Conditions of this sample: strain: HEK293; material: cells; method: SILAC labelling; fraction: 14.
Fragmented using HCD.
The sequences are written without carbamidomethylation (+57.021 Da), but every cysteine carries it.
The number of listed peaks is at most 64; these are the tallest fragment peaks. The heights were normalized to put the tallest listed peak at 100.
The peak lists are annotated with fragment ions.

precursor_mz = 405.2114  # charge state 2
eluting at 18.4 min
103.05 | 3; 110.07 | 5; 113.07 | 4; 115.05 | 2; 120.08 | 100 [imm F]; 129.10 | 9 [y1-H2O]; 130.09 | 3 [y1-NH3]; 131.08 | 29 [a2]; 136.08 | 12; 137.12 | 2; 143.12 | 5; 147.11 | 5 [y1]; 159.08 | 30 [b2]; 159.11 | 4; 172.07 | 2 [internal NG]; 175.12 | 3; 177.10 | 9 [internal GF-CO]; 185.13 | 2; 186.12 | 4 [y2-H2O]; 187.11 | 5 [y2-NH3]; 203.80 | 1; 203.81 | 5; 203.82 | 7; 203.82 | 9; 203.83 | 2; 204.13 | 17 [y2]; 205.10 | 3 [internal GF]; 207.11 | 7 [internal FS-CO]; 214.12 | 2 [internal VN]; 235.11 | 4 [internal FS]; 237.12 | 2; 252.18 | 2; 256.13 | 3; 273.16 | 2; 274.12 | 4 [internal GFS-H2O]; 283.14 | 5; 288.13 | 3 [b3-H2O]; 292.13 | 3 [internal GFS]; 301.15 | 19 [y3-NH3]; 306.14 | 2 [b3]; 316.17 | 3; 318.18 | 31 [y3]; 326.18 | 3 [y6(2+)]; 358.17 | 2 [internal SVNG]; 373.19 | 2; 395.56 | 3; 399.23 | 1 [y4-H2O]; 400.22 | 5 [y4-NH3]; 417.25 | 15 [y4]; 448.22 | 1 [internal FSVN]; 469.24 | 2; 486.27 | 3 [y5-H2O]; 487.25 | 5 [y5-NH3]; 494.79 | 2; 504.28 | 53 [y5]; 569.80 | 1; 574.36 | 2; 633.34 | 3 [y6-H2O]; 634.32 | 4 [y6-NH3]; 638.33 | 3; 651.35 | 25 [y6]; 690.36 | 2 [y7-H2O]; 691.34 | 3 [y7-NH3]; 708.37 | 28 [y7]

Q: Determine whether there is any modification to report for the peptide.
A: No, nothing to report.

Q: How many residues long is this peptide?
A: Length: 8 residues.

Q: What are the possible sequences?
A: TGFSVNGK, 0.99

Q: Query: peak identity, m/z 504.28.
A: m/z 504.28: y5, the last 5 residues (SVNGK), charge 1+.

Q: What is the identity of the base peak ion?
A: m/z 120.08 is identified as imm F, representing the immonium ion of phenylalanine.